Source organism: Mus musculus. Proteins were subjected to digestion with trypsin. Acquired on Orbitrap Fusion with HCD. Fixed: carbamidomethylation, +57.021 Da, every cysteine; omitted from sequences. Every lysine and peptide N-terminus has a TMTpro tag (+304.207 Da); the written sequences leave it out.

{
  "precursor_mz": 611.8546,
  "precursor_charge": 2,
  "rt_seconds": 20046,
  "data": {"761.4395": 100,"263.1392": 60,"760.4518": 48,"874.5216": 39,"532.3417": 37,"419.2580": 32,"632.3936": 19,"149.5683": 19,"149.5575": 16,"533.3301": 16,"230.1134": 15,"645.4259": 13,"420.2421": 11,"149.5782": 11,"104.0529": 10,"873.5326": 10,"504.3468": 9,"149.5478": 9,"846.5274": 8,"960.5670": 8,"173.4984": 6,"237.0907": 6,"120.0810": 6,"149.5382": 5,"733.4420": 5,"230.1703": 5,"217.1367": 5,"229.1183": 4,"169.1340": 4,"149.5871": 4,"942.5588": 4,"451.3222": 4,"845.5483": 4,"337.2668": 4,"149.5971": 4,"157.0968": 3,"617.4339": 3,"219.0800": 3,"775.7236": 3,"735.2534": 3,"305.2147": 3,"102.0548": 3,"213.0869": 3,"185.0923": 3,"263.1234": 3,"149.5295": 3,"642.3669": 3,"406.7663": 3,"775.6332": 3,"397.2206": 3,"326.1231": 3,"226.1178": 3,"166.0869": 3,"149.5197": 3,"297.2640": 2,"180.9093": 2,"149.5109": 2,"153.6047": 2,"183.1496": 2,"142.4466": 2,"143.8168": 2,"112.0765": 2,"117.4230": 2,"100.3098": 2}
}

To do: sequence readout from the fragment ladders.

Neutral mass 1221.695 Da (precursor m/z 611.8546, 2+).

Starting from a proton (1.007), the b series reads from the N-terminus:
b1 419.2580: +418.2507 = N with the terminal +304.21
b2 532.3417: +113.0837 = L/I
b3 645.4259: +113.0842 = L/I
b4 760.4518: +115.0259 = D
b5 873.5326: +113.0808 = L/I
b6 960.5670: +87.0344 = S
Remaining mass between the last b ion and MH+ - H2O: 244.12 = possibly F + P, or L/I + M

Putting the steps together: NLLDLS(244.12 Da). This is not a full sequence. Any L could be I.

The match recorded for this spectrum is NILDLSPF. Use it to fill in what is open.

Gap 244.12 -> PF (244.121)
Peptide mass: 1221.693 Da (calculated).

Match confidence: 99%
Fragment annotation: 120.0810 = imm(F), 166.0869 = y1, 263.1392 = y2, 305.2147 = tag ion, 419.2580 = b1, 504.3468 = a2, 532.3417 = b2, 617.4339 = a3, 645.4259 = b3, 760.4518 = b4, 873.5326 = b5, 942.5588 = b6-H2O, 960.5670 = b6